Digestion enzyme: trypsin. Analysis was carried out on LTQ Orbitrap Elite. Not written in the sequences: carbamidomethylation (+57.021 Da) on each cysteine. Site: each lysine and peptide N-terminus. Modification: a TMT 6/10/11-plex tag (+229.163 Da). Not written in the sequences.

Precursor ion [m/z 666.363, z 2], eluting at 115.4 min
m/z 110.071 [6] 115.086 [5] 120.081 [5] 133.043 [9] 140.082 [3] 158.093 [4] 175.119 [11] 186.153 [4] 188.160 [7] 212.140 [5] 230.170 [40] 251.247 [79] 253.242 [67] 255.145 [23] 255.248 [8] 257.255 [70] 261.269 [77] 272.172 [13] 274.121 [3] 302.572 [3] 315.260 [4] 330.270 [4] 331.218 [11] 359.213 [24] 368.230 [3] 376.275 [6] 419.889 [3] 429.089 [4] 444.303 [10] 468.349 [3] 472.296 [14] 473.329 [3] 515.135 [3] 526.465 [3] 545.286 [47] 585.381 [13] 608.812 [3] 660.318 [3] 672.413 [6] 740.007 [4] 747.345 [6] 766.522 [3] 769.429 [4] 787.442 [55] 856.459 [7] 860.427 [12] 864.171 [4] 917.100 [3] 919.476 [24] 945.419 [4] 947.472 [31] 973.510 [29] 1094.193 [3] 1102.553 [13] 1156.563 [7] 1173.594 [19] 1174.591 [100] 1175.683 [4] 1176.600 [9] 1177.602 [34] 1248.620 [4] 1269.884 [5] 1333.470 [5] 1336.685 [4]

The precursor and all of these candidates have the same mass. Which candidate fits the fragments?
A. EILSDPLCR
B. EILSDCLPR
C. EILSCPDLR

B (EILSDCLPR). b and y ion matches: 11 for A, 13 for B and 9 for C.

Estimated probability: 0.99
Fragment annotation:
133.043	imm(C(cam))
158.093	y1-NH3
175.119	y1
230.170	intact tag
255.145	y2-NH3
272.172	y2
331.218	a1
359.213	b1
368.230	y3-NH3
444.303	a2
472.296	b2
545.286	y4
585.381	b3
660.318	y5
672.413	b4
747.345	y6
769.429	b5-H2O
787.442	b5
860.427	y7
919.476	a6
947.472	b6
973.510	y8